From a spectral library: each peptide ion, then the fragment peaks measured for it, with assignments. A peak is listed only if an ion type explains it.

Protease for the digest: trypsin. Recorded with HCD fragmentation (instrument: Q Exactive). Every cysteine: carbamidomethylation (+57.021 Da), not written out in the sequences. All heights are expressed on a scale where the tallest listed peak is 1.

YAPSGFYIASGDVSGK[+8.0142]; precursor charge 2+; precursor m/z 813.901
• [120.081,0.15] = immonium F
• [136.076,0.95] = immonium Y
• [137.117,0.39] = y1-H2O
• [155.127,0.12] = y1
• [157.098,0.29] = internal-PS-CO
• [185.092,0.42] = internal-PS
• [185.128,0.15] = internal-IA
• [207.113,0.53] = a2
• [212.148,0.14] = y2
• [224.103,0.15] = internal-PSG-H2O
• [235.108,0.24] = b2
• [242.114,0.27] = internal-PSG
• [299.180,0.47] = y3
• [389.182,0.27] = internal-PSGF
• [398.248,0.22] = y4
• [552.245,0.32] = internal-PSGFY
• [570.293,0.27] = y6
• [657.333,0.65] = y7
• [665.332,0.15] = internal-PSGFYI
• [696.850,0.92] = y14²⁺
• [728.367,1.00] = y8
• [841.450,0.79] = y9
• [1004.510,0.57] = y10
• [1208.585,0.40] = y12
• [1295.619,0.11] = y13
• [1296.617,0.12] = y13 13C
• [1392.664,0.30] = y14
Estimated probability: 99%

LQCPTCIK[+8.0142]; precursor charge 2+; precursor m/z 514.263
• [101.072,0.83] = immonium Q
• [133.043,0.42] = immonium C(cam)
• [137.117,1.00] = y1-H2O
• [155.127,0.52] = y1
• [225.124,0.54] = b2-NH3
• [242.151,0.84] = b2
• [428.244,0.17] = y3
• [448.714,0.20] = y7-H2O²⁺
• [626.345,0.95] = y5
• [786.374,0.82] = y6
Estimated probability: 99%

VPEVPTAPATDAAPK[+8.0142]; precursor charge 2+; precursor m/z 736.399
• [102.055,0.05] = immonium E
• [137.117,0.19] = y1-H2O
• [155.127,0.10] = y1
• [169.134,0.13] = a2
• [197.129,0.26] = b2
• [199.108,0.15] = internal-PT
• [227.103,0.54] = internal-PE
• [234.170,0.05] = y2-H2O
• [252.135,0.11] = internal-PTA-H2O
• [252.180,0.21] = y2
• [270.146,0.04] = internal-PTA
• [298.177,0.05] = a3
• [326.172,1.00] = b3
• [394.252,0.04] = y4
• [397.243,0.18] = a4
• [425.241,0.21] = b4
• [524.280,0.17] = y11²⁺
• [527.247,0.04] = internal-PATDAA
• [1029.537,0.04] = y11-H2O
• [1047.560,0.65] = y11
Estimated probability: 99%